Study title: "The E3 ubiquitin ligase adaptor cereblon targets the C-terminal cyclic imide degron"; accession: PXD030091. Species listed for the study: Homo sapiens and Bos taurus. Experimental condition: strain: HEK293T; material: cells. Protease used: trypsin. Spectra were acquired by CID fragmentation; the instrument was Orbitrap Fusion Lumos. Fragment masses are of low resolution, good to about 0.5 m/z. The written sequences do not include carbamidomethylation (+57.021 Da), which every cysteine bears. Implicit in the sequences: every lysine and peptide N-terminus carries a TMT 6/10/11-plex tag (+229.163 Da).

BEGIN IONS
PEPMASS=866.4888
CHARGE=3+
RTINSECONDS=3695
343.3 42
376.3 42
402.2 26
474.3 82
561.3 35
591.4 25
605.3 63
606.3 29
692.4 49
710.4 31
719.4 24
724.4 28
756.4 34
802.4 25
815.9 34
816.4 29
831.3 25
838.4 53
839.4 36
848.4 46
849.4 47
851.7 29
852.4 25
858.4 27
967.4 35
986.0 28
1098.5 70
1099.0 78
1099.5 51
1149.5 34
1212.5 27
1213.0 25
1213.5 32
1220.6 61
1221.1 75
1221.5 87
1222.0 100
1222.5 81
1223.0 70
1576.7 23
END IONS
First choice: ATPEQYQILKENYGQK
Assignment confidence: 99%
Theoretical neutral mass: 2596.4469 Da
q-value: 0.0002
Source protein: Farnesyl pyrophosphate synthase (FDPS, P14324)
Location: 344-359
Peaks accounted for:
| m/z | ion |
|---|---|
| 376.3 | y1 |
| 402.2 | b2 |
| 561.3 | y3 |
| 719.4 | y8 2+ |
| 724.4 | y4 |
| 756.4 | b5 |
| 815.9 | b10 2+ |
| 831.3 | y10-H2O 2+ or y10-NH3 2+ |
| 838.4 | y5 |
| 839.4 | y5 M+1 |
| 967.4 | y6 |
| 986.0 | y12 2+ |
| 1099.0 | y14 2+ |
| 1149.5 | y15 2+ |